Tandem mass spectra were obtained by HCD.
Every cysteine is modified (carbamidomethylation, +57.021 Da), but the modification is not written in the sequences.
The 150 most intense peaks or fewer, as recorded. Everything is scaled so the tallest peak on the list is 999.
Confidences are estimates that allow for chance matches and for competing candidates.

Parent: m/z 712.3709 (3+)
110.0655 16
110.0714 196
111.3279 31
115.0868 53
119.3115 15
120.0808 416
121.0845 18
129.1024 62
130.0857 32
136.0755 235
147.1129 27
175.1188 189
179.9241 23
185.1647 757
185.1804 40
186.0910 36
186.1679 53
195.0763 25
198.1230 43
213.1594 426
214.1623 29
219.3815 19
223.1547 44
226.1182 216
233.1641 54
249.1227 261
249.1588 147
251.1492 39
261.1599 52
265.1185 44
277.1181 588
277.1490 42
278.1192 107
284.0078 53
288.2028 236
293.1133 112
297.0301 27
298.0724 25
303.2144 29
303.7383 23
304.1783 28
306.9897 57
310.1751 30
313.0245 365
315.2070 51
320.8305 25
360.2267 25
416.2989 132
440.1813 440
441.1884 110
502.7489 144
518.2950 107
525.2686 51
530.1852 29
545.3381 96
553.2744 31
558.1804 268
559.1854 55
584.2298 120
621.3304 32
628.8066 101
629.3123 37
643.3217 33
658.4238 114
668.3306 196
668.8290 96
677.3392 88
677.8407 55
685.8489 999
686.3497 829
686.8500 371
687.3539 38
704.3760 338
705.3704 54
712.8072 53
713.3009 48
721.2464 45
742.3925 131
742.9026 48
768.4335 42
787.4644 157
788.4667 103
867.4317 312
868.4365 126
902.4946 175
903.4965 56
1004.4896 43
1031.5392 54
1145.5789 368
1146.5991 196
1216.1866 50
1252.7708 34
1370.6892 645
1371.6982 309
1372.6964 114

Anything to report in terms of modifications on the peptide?
No, there is none to report.

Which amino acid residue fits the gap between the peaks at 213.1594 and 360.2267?
Difference 147.0673, in line with phenylalanine (F) (residue mass 147.0684).

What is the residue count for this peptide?
Length: 18 residues.

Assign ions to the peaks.
y4: 416.30
y5: 545.34
y6: 658.42
y7: 787.46
y8: 902.49
y9: 1031.54
y10: 1145.58
y12: 1370.69
y12++: 685.85
y13++: 742.39
b2: 213.16
b3: 360.23
y11-NH3++: 628.81
y12-NH3++: 677.34
a2: 185.16
internal LF: 261.16
internal EY-CO: 265.12
internal EY: 293.11
internal LFEY: 553.27
imm. F: 120.08
imm. Y: 136.08
imm. F iso1: 121.08
a2 iso1: 186.17
b2 iso1: 214.16
y11-NH3++ iso1: 629.31
y12-NH3++ iso1: 677.84
y12++ iso1: 686.35
y12++ iso2: 686.85
y12++ iso3: 687.35
y7 iso1: 788.47
y8 iso1: 903.50
y12 iso1: 1371.70
y12 iso2: 1372.70

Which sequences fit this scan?
VLFEYIPQNEDELELKVG
Assignment confidence: near certain, 99%

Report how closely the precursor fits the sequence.
A theoretical m/z of 712.3684 puts the error at +3.5 ppm.